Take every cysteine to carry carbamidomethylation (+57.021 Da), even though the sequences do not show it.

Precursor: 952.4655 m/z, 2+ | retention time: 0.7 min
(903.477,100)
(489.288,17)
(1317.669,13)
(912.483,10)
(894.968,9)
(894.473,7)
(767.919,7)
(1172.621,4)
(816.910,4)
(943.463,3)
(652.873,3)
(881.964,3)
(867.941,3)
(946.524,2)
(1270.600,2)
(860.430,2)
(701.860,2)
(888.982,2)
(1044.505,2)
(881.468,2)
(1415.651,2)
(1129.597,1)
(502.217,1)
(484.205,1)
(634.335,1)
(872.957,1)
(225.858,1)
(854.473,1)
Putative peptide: VGDTEK[Label:2H(4)]PEPER[Label:13C(6)]S[Phospho]PPNR[Label:13C(6)] 90%
Formula: C63[13C]12H119[2H]4N24O31P
Matched intensity: 81%
Backbone bonds with an ion: 5 of 15
Taxon: Homo sapiens
Measured neutral mass: 1902.916 Da
Order not fixed by the main ion series: V1-D3, T4-E5, P7-E8, P9-S12, P13-R16
Identified fragments:
y4	489.288
y8	1044.505
y10 +PE	1270.600
y11^2 +K[Label:2H(4)]	701.860
y13^2 +TE	816.910
b5	502.217
b6 +K[Label:2H(4)]	634.335
b8 +PE	860.430
b12	1415.651
y8-H3PO4	946.524
y10-H3PO4	1172.621
y11-H3PO4^2	652.873
y13-H3PO4^2	767.919
b5-H2O	484.205
b12-H3PO4	1317.669
precursor-H3PO4^2	903.477
precursor-H2O^2	943.463

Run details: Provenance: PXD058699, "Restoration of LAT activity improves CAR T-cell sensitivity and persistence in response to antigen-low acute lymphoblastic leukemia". The analysed material came from Homo sapiens. Enzyme used for proteolysis: trypsin. The instrument in this experiment was Q Exactive HF-X; ions were fragmented by HCD.